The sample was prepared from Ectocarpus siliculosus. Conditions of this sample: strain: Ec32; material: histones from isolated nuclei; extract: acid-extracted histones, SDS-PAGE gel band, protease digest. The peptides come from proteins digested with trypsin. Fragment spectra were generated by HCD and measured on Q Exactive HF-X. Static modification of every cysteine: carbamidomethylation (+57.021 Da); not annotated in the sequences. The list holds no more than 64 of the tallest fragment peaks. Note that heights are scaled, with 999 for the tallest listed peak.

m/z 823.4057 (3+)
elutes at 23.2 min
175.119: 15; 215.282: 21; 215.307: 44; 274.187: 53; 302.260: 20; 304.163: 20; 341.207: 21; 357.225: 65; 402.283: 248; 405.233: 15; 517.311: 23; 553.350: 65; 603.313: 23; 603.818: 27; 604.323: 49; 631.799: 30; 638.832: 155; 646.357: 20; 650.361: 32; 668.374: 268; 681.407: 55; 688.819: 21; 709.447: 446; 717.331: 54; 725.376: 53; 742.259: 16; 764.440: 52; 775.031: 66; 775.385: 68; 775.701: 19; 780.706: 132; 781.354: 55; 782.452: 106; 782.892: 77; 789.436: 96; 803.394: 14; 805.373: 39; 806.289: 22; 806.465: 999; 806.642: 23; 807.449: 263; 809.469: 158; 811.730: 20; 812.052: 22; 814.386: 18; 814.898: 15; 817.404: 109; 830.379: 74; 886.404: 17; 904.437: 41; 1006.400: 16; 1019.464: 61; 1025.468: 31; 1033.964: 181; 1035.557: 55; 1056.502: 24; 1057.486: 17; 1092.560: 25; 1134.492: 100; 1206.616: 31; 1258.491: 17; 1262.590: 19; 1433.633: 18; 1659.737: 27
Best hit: VTRPVQQPEGNKDDEEEDVRK
Assignment confidence: firm
Molecular formula: C101H166N32O40
Precursor mass error: +0.6 ppm
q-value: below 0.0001
From protein: Uncharacterized protein (Esi_0075_0022, D7G6H7)
Precursor neutral mass: 2467.195 Da
Residues the ladder does not order: V1-R3, P4-V5, P8-E9, V19-K21
Peak identities: 402.283 is y3+, 517.311 is y4+, 646.357 is y5+, 775.385 is y6+, 904.437 is y7+, 1019.464 is y8+, 1134.492 is y9+, 1262.590 is y10+, 631.799 is y10++, 688.819 is y11++, 1433.633 is y12+, 717.331 is y12++, 1659.737 is y14+, 830.379 is y14++, 1056.502 is y18++, 357.225 is b3+, 553.350 is b5+, 681.407 is b6+, 341.207 is b6++, 809.469 is b7+, 405.233 is b7++, 1035.557 is b9+, 1206.616 is b11+, 603.818 is b11++, 725.376 is b13++, 782.892 is b14++, 1033.964 is b18++, 1025.468 is b18-NH3++, 817.404 is p-H2O+++